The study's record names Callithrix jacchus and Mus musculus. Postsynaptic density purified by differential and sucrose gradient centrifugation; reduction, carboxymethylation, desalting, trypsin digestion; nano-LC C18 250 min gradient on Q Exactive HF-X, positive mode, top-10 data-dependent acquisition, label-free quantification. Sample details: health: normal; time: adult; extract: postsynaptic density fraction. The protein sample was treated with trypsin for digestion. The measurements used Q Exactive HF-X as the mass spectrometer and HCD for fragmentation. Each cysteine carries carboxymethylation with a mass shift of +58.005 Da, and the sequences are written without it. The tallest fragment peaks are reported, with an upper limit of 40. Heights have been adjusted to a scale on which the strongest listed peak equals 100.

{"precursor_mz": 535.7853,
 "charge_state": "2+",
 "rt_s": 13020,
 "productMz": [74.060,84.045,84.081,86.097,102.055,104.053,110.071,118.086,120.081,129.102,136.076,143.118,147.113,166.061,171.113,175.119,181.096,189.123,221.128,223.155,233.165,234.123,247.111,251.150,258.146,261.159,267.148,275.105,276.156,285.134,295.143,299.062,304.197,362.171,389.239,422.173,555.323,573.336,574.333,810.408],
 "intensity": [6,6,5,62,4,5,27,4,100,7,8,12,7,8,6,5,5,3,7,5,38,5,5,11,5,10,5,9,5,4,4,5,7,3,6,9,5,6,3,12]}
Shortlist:
  FLCIFLEK | 0.99
Mods: only the fixed ones | Elemental formula: C52H79N9O13S | Matched intensity: 64% | Backbone bonds with an ion: 5 of 7 | Source protein: DNA-dependent protein kinase catalytic subunit (PRKDC, A0A5F4W476) | Position in protein: 88-95 | Precursor neutral mass: 1069.556 Da | Stretches of unproven order: F1-L2, I4-F5
Matched peaks: {"y1": 147.113, "y2": 276.156, "y3": 389.239, "y6": 810.408, "b2": 261.159, "b3": 422.173, "y1-H2O": 129.102, "y2-H2O": 258.146, "a2": 233.165, "internal LC-CO": 247.111, "internal LC": 275.105, "immonium E-H2O": 84.045, "immonium K-NH3": 84.081, "immonium L/I": 86.097, "immonium E": 102.055, "immonium F": 120.081}